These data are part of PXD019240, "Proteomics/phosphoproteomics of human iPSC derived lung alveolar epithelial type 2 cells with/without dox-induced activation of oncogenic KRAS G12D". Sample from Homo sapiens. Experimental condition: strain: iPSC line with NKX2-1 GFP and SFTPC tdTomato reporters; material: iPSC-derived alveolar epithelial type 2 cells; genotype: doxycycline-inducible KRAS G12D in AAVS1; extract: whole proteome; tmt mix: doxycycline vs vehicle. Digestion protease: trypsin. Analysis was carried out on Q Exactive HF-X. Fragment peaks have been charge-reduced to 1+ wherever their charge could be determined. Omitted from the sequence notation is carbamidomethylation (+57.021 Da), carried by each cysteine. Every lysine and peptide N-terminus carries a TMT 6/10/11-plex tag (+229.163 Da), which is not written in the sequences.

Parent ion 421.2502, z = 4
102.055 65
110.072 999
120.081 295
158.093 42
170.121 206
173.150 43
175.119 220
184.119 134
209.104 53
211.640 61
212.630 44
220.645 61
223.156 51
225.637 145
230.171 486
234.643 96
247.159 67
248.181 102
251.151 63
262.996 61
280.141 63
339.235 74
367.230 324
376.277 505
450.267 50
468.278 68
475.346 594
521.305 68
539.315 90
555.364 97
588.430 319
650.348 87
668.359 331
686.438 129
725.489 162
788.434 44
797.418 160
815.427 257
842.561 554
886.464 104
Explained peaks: [(102.055, "imm(E)"), (110.072, "imm(H)"), (120.081, "imm(F)"), (184.119, "b1++"), (209.104, "int(AH)"), (223.156, "int(HL-CO)"), (225.637, "b2-H2O++"), (230.171, "whole tag"), (234.643, "b2++"), (251.151, "int(HL)"), (280.141, "int(AAH)"), (339.235, "a1+"), (367.230, "b1+"), (376.277, "y1+"), (450.267, "b2-H2O+"), (468.278, "b2+"), (475.346, "y2+"), (521.305, "b3-H2O+"), (539.315, "b3+"), (588.430, "y3+"), (650.348, "b4-H2O+"), (668.359, "b4+"), (725.489, "y4+"), (797.418, "b5-H2O+"), (815.427, "b5+"), (886.464, "b6+")]
Matches:
1. HTAEFAAHLVK, probability 0.99
Monoisotopic mass: 1680.9717 Da | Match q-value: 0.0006 | Species: Homo sapiens | Measured neutral mass: 1680.972 Da | Order taken from the database: none